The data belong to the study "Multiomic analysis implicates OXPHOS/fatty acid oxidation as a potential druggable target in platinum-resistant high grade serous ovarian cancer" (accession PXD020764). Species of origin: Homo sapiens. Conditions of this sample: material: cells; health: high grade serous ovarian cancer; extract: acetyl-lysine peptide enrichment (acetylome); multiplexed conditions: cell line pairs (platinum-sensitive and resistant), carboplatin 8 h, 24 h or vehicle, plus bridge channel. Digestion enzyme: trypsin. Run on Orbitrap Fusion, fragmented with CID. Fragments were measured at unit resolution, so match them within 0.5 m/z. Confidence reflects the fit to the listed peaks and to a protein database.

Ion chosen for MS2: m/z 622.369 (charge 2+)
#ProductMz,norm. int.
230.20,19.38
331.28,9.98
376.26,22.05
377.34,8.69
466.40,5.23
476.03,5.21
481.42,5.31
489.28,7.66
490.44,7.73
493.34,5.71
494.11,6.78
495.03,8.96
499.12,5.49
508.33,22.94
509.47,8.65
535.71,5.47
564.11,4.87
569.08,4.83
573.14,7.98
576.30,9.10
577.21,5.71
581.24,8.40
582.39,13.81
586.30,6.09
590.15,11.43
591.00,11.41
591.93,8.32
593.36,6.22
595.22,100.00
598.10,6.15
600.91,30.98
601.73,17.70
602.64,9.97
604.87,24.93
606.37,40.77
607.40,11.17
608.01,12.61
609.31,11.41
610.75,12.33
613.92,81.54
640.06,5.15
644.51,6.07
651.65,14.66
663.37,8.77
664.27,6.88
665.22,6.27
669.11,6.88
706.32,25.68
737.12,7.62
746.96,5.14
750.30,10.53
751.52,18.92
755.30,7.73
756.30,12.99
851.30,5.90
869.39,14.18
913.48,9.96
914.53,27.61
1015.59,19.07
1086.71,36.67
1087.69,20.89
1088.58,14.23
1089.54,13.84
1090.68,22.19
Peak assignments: 376.26 = y(1); 489.28 = y(2); 576.30 = y(3); 663.37 = y(4); 750.30 = y(5); 913.48 = y(6); 331.28 = b(1); 494.11 = b(2); 581.24 = b(3); 755.30 = b(5); 466.40 = a(2)
ID: (+229.16)-TYSSSLK(+229.16)
Estimated confidence: 99%
Calculated mass: 1242.7225 Da
Intensity explained: 11%
Bonds covered: 6 of 6
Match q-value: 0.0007
From protein: Ladinin-1 (LAD1, O00515)
Location: 361-367
Order taken from the database: none